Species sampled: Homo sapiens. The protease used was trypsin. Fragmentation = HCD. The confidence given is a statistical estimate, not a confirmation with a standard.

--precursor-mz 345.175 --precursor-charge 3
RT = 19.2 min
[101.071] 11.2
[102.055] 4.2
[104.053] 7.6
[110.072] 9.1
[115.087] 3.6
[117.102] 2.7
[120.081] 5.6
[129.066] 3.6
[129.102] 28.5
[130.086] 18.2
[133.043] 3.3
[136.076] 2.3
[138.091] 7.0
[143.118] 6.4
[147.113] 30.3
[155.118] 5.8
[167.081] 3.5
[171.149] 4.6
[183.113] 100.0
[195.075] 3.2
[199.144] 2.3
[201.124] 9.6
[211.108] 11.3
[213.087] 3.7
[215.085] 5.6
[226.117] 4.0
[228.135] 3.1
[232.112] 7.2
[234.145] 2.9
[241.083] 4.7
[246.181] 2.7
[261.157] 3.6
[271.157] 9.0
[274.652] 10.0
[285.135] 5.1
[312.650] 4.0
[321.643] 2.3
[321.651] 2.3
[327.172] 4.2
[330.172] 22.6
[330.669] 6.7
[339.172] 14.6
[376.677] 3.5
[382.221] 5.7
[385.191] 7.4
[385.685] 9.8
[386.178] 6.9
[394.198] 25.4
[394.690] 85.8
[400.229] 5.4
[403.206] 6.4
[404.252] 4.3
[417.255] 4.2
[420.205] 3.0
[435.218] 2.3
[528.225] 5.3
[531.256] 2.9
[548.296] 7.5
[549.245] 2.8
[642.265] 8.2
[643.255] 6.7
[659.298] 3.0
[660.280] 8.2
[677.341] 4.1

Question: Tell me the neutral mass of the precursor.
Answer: 1032.503 Da, the result of (m/z minus 1.00728) times 3.

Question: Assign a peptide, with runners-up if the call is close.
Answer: EVQEMRNK [99%]

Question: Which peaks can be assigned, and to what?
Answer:
394.690,y(6)-NH3^2
147.113,y(1)
129.102,y(1)-H2O
394.198,y(6)-H2O^2
330.172,y(5)-H2O^2
130.086,y(1)-NH3
339.172,y(5)^2
211.108,b(2)-H2O
101.071,immonium Q
274.652,y(4)^2
201.124,a(2)
104.053,immonium M
548.296,y(4)
403.206,y(6)^2
400.229,y(3)-NH3
417.255,y(3)
102.055,a(1)
677.341,y(5)
261.157,y(2)
228.135,internal VQ

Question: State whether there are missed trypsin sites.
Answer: Yes, 1; the enzyme did not cut after R6.

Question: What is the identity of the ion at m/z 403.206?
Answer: The peak at m/z 403.206 is assigned to y(6)^2, which represents the last 6 residues (QEMRNK), charge 2+.

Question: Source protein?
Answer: Alpha-adducin (ADD1, P35611), residues 498 to 505.

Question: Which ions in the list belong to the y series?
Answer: y1, y2, y3, y4, y5 and y6.